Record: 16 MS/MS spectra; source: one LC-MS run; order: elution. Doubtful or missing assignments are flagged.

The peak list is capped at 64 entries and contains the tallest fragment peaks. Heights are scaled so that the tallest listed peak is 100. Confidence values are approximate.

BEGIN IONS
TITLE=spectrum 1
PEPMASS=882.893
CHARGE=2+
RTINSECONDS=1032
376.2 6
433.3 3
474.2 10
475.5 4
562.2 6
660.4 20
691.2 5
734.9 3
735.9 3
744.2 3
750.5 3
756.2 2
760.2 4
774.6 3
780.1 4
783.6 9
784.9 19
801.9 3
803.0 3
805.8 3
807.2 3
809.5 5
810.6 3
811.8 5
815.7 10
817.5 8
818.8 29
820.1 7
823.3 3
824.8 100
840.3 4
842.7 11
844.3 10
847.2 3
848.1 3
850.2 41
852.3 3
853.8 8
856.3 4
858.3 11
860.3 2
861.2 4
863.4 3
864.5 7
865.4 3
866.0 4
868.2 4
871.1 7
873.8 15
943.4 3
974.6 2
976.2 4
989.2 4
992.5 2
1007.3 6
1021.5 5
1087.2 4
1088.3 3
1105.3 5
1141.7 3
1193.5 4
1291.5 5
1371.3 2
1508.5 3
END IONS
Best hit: [TMT6plex]-EDADC[Carbamidomethyl]SS[Phospho]ESVK[TMT6plex]
ID confidence: 0.95
Competing matches: none found
Matched peaks: y1 376.2, y3 562.2, y4 691.2, y5 858.3, b2 474.2, b4 660.4, b5 820.1, y5-H2O 840.3, y7-H3PO4 1007.3, y9-H3PO4 1193.5, b7-H3PO4 976.2, b10-H2O 1371.3, parent-H2O++ 873.8

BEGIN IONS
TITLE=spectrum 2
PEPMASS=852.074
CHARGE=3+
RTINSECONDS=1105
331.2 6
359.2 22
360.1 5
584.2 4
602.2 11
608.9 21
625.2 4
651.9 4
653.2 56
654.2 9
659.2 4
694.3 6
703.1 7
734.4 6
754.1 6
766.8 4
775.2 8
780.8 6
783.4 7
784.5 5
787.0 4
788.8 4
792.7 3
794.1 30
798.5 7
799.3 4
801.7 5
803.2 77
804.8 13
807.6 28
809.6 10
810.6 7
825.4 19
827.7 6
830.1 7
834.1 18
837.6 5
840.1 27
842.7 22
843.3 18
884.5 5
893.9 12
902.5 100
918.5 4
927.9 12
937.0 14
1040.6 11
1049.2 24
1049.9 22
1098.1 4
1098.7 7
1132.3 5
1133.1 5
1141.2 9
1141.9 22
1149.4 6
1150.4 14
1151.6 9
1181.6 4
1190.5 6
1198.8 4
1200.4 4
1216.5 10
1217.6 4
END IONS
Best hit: [TMT6plex]-EPQS[Phospho]PSSQSTPC[Carbamidomethyl]K[TMT6plex]PTNDR
ID confidence: 0.90
Competing matches: [TMT6plex]-EPQSPS[Phospho]SQSTPC[Carbamidomethyl]K[TMT6plex]PTNDR (confidence 0.05)
The doubt is over which residue is modified.
Matched peaks (first sequence): y5 602.2, y8 1216.5, y8++ 608.9, y10++ 703.1, y11++ 766.8, y14++ 902.5, y16++ 1049.9, y17++ 1098.7, b1 359.2, b8 1150.4, b17++ 1190.5, y15-H3PO4++ 937.0, b4-H3PO4 653.2, b8-H2O 1132.3, b13-H3PO4++ 927.9, b17-H3PO4++ 1141.9, a1 331.2, b1 M+1 360.1, b4-H3PO4 M+1 654.2, b8 M+1 1151.6, y8 M+1 1217.6

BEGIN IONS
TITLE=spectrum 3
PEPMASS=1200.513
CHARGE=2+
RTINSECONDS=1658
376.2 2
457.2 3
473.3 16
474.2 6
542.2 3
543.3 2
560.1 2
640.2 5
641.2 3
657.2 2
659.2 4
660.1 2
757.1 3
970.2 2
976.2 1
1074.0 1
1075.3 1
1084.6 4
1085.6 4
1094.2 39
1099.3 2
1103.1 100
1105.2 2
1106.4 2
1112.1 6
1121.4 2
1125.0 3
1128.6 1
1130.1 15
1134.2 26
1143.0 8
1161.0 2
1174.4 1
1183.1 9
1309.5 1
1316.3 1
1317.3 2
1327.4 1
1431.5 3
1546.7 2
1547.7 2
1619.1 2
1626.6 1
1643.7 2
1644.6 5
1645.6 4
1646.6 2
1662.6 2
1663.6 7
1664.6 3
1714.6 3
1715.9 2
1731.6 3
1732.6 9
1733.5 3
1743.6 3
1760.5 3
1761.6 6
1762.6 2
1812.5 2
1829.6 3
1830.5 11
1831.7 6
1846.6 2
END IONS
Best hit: [TMT6plex]-S[Phospho]ASSDTSEELNSQDS[Phospho]PK[TMT6plex]
ID confidence: 0.45
Competing matches: [TMT6plex]-SAS[Phospho]SDTSEELNSQDS[Phospho]PK[TMT6plex] (confidence 0.30); [TMT6plex]-SASS[Phospho]DTSEELNSQDS[Phospho]PK[TMT6plex] (confidence 0.10); other (confidence 0.15)
The doubt is over which residue is modified.
Matched peaks (first sequence): y1 376.2, y2 473.3, y3 640.2, y6 970.2, y7 1084.6, b5 757.1, b14 1760.5, y3-H3PO4 542.2, y4-H3PO4 657.2, b3-H3PO4 457.2, b5-H3PO4 659.2, b9-H3PO4 1105.2, b13-H3PO4 1547.7, b14-H3PO4 1662.6, b14-NH3 1743.6, b15-H3PO4 1829.6, a14 1732.6, y2 M+1 474.2, b5-H3PO4 M+1 660.1, b9-H3PO4 M+1 1106.4

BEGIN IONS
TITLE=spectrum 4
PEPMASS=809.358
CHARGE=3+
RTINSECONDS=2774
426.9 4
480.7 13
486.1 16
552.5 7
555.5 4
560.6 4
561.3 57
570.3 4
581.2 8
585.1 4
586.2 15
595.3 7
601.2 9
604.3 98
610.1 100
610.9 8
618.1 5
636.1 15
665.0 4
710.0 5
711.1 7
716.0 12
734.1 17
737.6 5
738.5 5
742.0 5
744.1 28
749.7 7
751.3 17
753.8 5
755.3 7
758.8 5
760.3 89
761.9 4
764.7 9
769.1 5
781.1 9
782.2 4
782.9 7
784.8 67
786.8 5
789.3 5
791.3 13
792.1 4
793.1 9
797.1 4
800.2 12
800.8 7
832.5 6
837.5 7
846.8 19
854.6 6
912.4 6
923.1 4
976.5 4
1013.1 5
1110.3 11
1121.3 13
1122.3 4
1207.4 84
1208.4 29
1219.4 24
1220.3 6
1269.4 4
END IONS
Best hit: [TMT6plex]-S[Phospho]ISHPESGDPPTMAEGEGYR
ID confidence: 0.55
Competing matches: [TMT6plex]-SIS[Phospho]HPESGDPPTMAEGEGYR (confidence 0.40)
The doubt is over which residue is modified.
Matched peaks (first sequence): y5 581.2, y6 710.0, y7 781.1, y8 912.4, y10 1110.3, y10++ 555.5, y11 1207.4, y11++ 604.3, y16++ 846.8, b4 734.1, b6++ 480.7, b9 1219.4, b4-H3PO4 636.1, b4-H2O 716.0, b9-H3PO4 1121.3, b9-H3PO4++ 561.3, b9++ or b10-H3PO4++ 610.1, y7 M+1 782.2, b9-H3PO4 M+1 1122.3, y11 M+1 1208.4, b9 M+1 1220.3

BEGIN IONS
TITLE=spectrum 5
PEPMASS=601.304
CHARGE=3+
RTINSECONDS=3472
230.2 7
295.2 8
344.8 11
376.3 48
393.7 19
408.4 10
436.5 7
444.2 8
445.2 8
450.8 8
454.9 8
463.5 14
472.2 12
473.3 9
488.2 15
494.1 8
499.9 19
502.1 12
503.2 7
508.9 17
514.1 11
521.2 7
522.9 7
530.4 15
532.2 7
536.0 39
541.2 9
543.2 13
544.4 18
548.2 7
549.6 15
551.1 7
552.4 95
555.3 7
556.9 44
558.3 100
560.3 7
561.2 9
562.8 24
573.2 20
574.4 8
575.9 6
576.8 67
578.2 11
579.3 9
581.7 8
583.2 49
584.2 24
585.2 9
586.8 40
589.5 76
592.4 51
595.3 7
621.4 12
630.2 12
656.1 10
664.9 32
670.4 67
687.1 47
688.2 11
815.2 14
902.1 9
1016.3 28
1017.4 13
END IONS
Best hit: [TMT6plex]-IEVDESNVGS[Phospho]SK[TMT6plex]
ID confidence: 0.65
Competing matches: [TMT6plex]-IEVDESNVGSS[Phospho]K[TMT6plex] (confidence 0.30)
The doubt is over which residue is modified.
Matched peaks (first sequence): y1 376.3, y3 630.2, y4 687.1, y5++ 393.7, y6++ 450.8, y7++ 494.1, b2 472.2, b5 815.2, b6 902.1, b7 1016.3, b7++ 508.9, b8++ 558.3, b9++ 586.8, b10++ 670.4, y3-H3PO4 532.2, y4-H3PO4++ 295.2, b10-H3PO4++ 621.4, b11-H3PO4++ 664.9, a2 444.2, a3 543.2, parent-H2O+++ 595.3, b7 M+1 1017.4

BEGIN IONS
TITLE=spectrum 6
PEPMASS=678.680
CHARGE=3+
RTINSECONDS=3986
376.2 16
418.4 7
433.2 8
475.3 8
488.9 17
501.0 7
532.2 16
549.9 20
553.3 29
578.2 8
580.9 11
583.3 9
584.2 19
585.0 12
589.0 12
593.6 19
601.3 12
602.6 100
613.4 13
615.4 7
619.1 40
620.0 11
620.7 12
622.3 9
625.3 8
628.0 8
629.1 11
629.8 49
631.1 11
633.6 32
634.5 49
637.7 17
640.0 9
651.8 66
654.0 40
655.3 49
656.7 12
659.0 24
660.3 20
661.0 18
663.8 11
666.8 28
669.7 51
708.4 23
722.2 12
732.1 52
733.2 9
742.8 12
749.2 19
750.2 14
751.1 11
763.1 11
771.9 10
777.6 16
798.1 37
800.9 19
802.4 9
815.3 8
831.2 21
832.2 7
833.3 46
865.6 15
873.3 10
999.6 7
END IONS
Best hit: [TMT6plex]-HVILSGS[Phospho]AEVISNEGGR
ID confidence: 0.80
Competing matches: [TMT6plex]-HVILS[Phospho]GSAEVISNEGGR (confidence 0.20)
The doubt is over which residue is modified.
Matched peaks (first sequence): y5 532.2, y6 619.1, y7 732.1, y8 831.2, y12++ 628.0, b10++ 651.8, b11++ 708.4, b14++ 873.3, b9-H3PO4++ 553.3, b9++ or b10-H3PO4++ 602.6, y6 M+1 620.0, y7 M+1 733.2, y8 M+1 832.2

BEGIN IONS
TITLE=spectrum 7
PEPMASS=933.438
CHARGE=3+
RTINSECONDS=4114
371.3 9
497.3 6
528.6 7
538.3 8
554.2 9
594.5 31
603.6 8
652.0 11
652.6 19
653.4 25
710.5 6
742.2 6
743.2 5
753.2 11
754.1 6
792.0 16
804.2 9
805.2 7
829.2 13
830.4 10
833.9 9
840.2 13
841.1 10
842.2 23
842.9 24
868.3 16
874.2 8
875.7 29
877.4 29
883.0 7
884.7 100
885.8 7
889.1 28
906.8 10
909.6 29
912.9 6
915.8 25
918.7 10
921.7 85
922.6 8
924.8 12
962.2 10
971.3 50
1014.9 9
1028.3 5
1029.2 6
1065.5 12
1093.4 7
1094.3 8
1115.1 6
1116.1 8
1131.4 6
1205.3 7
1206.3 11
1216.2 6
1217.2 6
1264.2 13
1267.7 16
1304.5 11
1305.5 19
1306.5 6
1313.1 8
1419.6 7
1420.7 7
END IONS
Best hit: [TMT6plex]-VAGSEGSSSTLVDYTSTSSTGGS[Phospho]PVR
ID confidence: 0.90
Competing matches: none found
Matched peaks: y4 538.3, y6 652.0, y7 753.2, y8 840.2, y10 1028.3, y12 1216.2, b12 1304.5, b13 1419.6, b13++ 710.5, b14++ 792.0, b15++ 842.2, y5-H3PO4 497.3, y6-H3PO4 554.2, y8-H3PO4 742.2, y9-H3PO4 829.2, b18-H2O++ 971.3, b21-H2O++ 1093.4, y7 M+1 754.1, b13 M+1 1420.7

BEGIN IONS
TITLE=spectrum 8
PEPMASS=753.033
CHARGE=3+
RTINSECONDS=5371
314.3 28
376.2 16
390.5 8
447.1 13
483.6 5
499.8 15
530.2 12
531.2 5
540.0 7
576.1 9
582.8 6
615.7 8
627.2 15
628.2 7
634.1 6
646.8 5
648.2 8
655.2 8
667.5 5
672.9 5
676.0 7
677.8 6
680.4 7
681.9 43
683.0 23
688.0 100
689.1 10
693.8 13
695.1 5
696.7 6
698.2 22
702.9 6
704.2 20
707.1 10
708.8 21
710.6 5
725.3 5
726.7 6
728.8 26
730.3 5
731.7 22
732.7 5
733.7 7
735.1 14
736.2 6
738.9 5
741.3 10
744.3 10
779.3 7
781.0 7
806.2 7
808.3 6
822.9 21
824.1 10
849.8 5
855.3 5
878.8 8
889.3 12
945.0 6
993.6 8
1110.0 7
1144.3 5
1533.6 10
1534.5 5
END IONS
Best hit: [TMT6plex]-TDS[Phospho]PLPLEEAST[Phospho]PPGK[TMT6plex]
ID confidence: 0.45
Competing matches: [TMT6plex]-TDS[Phospho]PLPLEEAS[Phospho]TPPGK[TMT6plex] (confidence 0.35); other (confidence 0.20)
The doubt is over which residue is modified.
Matched peaks (first sequence): y1 376.2, y3 530.2, y4 627.2, y4++ 314.3, y5 808.3, y7++ 483.6, y13++ 822.9, b10++ 681.9, y11-H2O++ 708.8, b13-H2O++ 855.3, y3 M+1 531.2, y4 M+1 628.2

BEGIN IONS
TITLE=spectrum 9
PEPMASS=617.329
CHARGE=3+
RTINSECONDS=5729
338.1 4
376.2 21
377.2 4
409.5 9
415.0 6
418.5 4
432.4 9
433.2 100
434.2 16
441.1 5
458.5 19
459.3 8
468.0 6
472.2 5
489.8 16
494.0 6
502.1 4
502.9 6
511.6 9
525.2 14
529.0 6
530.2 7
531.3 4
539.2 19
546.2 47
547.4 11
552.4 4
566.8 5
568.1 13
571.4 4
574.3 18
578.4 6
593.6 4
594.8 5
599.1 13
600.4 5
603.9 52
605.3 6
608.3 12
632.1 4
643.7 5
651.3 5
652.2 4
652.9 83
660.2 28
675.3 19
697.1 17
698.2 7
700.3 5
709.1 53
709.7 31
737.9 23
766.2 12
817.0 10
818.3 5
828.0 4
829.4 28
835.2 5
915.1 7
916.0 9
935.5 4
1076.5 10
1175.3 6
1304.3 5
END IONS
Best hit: [TMT6plex]-LEGPAS[Phospho]PDVELGK[TMT6plex]
ID confidence: 0.99
Competing matches: none found
Matched peaks: y1 376.2, y2 433.2, y3 546.2, y4 675.3, y4++ 338.1, b2 472.2, b8 1076.5, b9 1175.3, b10++ 652.9, b11++ 709.1, b12++ 737.9, y8-H2O++ 568.1, b4-H2O 608.3, b6-H3PO4 766.2, b7-H3PO4++ 432.4, b8-H3PO4++ 489.8, b10-H3PO4++ 603.9, b10-H2O++ 643.7, b11-H3PO4++ 660.2, b11-H2O++ 700.3, b9-H3PO4++ or b8++ 539.2, y1 M+1 377.2, y2 M+1 434.2, y3 M+1 547.4

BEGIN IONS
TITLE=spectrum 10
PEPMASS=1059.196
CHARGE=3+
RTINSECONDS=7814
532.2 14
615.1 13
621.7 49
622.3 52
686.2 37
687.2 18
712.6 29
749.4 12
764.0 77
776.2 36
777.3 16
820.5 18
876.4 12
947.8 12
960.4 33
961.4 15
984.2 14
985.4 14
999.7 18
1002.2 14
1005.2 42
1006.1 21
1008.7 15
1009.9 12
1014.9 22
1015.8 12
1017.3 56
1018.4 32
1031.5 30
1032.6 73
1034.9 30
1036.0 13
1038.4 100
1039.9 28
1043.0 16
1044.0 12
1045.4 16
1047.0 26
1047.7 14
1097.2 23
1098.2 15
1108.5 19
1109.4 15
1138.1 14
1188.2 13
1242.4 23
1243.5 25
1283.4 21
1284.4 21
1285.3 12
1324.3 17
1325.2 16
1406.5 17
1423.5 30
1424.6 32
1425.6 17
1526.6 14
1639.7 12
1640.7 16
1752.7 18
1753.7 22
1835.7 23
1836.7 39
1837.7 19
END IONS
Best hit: [TMT6plex]-QQEAPSNLSVNELLT[Phospho]PQGPSPFTQQR
ID confidence: 0.98
Competing matches: none found
Matched peaks: y4 532.2, y6 776.2, y8 960.4, y9 1017.3, y11 1242.4, y11++ 621.7, y12 1423.5, y18++ 1039.9, b3 615.1, b4 686.2, b7 984.2, b10 1283.4, b12 1526.6, b12++ 764.0, b13 1639.7, b13++ 820.5, b14 1752.7, b18++ 1108.5, y12-NH3 1406.5, y19-H3PO4++ 1047.7, b23-H3PO4++ 1324.3, b4 M+1 687.2, y6 M+1 777.3, y8 M+1 961.4, y9 M+1 1018.4, b10 M+1 1284.4, y12 M+1 1424.6, b14 M+1 1753.7

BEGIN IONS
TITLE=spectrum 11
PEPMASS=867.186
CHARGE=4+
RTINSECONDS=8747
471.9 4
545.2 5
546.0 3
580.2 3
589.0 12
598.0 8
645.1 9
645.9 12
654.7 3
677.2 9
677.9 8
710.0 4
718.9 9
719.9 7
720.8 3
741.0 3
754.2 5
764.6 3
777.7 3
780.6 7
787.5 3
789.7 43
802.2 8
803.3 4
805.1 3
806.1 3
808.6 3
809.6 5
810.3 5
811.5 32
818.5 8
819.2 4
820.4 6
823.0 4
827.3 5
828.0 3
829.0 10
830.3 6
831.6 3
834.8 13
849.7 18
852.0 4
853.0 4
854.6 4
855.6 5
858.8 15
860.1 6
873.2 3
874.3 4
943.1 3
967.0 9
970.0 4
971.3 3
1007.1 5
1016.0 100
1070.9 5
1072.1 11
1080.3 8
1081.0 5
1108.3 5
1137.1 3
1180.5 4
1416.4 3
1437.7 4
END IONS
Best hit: [TMT6plex]-SENEIASFSLEPTLPGVESQHQIT[Phospho]EGK[TMT6plex]
ID confidence: 0.50
Competing matches: [TMT6plex]-SENEIASFSLEPTLPGVES[Phospho]QHQITEGK[TMT6plex] (confidence 0.35)
The doubt is over which residue is modified.
Matched peaks (first sequence): y12++ 811.5, y13++ 860.1, y15++ 967.0, y17++ 1080.3, b5 802.2, b9++ 598.0, b11++ 718.9, b5 M+1 803.3

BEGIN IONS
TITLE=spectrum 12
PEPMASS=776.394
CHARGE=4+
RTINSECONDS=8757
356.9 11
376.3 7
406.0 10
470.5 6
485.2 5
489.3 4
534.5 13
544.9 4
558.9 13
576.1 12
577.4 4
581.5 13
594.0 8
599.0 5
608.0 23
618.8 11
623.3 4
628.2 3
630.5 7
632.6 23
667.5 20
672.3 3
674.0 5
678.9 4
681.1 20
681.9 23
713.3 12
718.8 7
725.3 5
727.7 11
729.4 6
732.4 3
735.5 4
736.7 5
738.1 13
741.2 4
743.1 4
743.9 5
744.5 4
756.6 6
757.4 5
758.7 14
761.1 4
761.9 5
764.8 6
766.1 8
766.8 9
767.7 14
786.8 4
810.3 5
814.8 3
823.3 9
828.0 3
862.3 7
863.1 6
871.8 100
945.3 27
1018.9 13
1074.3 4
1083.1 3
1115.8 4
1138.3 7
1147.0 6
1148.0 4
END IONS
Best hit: [TMT6plex]-RAS[Phospho]ADEQFFPLGQTMSNSLHSIK[TMT6plex]
ID confidence: 0.99
Competing matches: none found
Matched peaks: y1 376.3, y2 489.3, y4 713.3, y11++ 738.1, y12++ 766.8, y13++ 823.3, y14++ 871.8, y14+++ 581.5, y15++ 945.3, y16++ 1018.9, b5 810.3, b5++ 406.0, b7++ 534.5, b8++ 608.0, b5-H3PO4++ 356.9, b7-H3PO4++ 485.2, b8-H3PO4++ 558.9, b9-H3PO4++ 632.6, b12-H3PO4++ 766.1, b10-H3PO4++ or b9++ 681.1

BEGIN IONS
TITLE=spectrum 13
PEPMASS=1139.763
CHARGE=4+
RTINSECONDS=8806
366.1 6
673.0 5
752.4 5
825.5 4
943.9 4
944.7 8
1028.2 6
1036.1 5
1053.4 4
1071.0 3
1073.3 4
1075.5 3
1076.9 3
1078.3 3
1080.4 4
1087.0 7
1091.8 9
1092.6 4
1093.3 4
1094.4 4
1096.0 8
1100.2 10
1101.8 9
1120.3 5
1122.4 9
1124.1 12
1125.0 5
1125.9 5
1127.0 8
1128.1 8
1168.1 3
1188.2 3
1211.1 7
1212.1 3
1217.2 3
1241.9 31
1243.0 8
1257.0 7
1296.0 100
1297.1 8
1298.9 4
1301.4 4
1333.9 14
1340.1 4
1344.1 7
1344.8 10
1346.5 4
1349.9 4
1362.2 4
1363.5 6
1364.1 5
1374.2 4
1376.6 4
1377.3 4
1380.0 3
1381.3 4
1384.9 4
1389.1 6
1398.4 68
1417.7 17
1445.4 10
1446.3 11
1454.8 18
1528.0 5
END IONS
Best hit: [TMT6plex]-LEDQMQEDREEGS[Phospho]FTEGLSEASLPSGLM[Oxidation]EGSAEDAEK[TMT6plex]
ID confidence: 0.50
Competing matches: [TMT6plex]-LEDQM[Oxidation]QEDREEGSFTEGLSEAS[Phospho]LPSGLMEGSAEDAEK[TMT6plex] (confidence 0.10); [TMT6plex]-LEDQM[Oxidation]QEDREEGSFTEGLSEASLPSGLMEGS[Phospho]AEDAEK[TMT6plex] (confidence 0.10); [TMT6plex]-LEDQM[Oxidation]QEDREEGSFTEGLS[Phospho]EASLPSGLMEGSAEDAEK[TMT6plex] (confidence 0.05); other (confidence 0.25)
The doubt is over which residue is modified.
Matched peaks (first sequence): b10++ 752.4, b23++ 1446.3

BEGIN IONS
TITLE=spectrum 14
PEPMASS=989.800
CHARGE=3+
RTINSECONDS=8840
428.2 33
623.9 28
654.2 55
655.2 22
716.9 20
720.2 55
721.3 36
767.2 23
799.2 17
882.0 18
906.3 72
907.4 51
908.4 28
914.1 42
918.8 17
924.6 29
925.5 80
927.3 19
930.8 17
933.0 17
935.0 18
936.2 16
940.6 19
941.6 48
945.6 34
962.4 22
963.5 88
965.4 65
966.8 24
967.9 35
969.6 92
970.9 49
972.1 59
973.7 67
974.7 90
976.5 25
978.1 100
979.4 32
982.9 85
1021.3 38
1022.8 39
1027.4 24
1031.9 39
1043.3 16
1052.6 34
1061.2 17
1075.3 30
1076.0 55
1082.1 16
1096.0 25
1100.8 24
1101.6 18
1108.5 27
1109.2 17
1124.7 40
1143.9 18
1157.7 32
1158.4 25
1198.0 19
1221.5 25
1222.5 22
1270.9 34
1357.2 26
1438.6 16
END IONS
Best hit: [TMT6plex]-YIVDADDRS[Phospho]GEYSC[Carbamidomethyl]IFLPEPVGR
ID confidence: 0.50
Competing matches: [TMT6plex]-YIVDADDRSGEYS[Phospho]C[Carbamidomethyl]IFLPEPVGR (confidence 0.35)
The doubt is over which residue is modified.
Matched peaks (first sequence): y4 428.2, y6 654.2, y7 767.2, y9 1027.4, y16++ 973.7, y17++ 1031.9, y19++ 1124.7, b4 720.2, b6 906.3, b7 1021.3, b14++ 970.9, b16++ 1100.8, b17++ 1157.7, b19++ 1270.9, y19-H3PO4++ 1075.3, b9-H3PO4++ 623.9, b11-H3PO4++ 716.9, b17-H3PO4++ 1108.5, b19-H3PO4++ 1221.5, y6 M+1 655.2, b6 M+1 907.4

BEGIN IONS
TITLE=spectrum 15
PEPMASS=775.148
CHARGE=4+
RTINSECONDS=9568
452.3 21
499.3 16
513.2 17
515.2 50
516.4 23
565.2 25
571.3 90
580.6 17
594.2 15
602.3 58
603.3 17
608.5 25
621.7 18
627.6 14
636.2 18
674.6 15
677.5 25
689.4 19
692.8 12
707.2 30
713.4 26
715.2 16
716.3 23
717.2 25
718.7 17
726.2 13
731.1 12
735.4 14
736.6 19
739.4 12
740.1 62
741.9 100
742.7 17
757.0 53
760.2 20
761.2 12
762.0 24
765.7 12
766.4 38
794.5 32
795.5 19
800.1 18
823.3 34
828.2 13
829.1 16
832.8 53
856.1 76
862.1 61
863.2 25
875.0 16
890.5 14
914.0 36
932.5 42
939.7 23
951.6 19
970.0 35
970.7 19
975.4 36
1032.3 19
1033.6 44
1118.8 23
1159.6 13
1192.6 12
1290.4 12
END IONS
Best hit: [TMT6plex]-DDQEWESTS[Phospho]PPK[TMT6plex]PTVFISGVIAR
ID confidence: 0.80
Competing matches: other (confidence 0.20)
Matched peaks: y5 515.2, y6 602.3, y7 715.2, y11 1159.6, y11++ 580.6, y14++ 856.1, y15++ 939.7, y17++ 1033.6, y19+++ 794.5, b4 717.2, b6 1032.3, b12++ 970.0, b15++ 1118.8, y15-H3PO4++ 890.5, y14+++ or y11-H2O++ 571.3, y5 M+1 516.4, y6 M+1 603.3

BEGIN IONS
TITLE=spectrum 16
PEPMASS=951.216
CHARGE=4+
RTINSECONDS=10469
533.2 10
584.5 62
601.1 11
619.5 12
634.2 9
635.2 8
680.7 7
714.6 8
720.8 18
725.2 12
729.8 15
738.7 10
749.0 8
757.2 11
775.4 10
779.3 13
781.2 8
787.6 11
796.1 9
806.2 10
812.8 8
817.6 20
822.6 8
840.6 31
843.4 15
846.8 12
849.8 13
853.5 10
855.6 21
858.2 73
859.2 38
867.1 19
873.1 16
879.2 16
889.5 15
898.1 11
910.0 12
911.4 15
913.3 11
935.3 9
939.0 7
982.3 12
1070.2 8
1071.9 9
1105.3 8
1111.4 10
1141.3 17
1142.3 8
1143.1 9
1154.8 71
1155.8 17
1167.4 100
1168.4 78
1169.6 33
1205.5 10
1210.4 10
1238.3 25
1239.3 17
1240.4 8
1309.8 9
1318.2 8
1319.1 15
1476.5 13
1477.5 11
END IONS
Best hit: [TMT6plex]-VETPTTPSS[Phospho]PSTPTFAPAVC[Carbamidomethyl]LLAPC[Carbamidomethyl]YLTGDSVR
ID confidence: 0.45
Competing matches: [TMT6plex]-VETPTTPS[Phospho]SPSTPTFAPAVC[Carbamidomethyl]LLAPC[Carbamidomethyl]YLTGDSVR (confidence 0.15); [TMT6plex]-VETPTTPSSPST[Phospho]PTFAPAVC[Carbamidomethyl]LLAPC[Carbamidomethyl]YLTGDSVR (confidence 0.10); [TMT6plex]-VETPTTPSSPS[Phospho]TPTFAPAVC[Carbamidomethyl]LLAPC[Carbamidomethyl]YLTGDSVR (confidence 0.05); other (confidence 0.25)
The doubt is over which residue is modified.
Matched peaks (first sequence): y5 533.2, y6 634.2, y9 1070.2, y10 1167.4, y10++ 584.5, y11 1238.3, y14++ 812.8, y16++ 898.1, y18++ 982.3, y21++ 1154.8, b5 757.2, b6 858.2, b20++ 1169.6, b23++ 1318.2, b9-H3PO4 1111.4, b12-H2O 1476.5, b6 M+1 859.2, y10 M+1 1168.4, y11 M+1 1239.3, b12-H2O M+1 1477.5

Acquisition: The biological material was derived from Mus musculus. The sample: strain: Collaborative Cross strains (mixed in multiplex); material: liver; treatment: fasted 6 hours; extract: Fe-NTA phosphopeptide enrichment; multiplexed samples: male and female mice of 58 Collaborative Cross strains plus pooled reference. Proteolysis: trypsin. MS/MS fragmentation: CID. Low-resolution MS/MS; allow 0.5 m/z on fragment masses.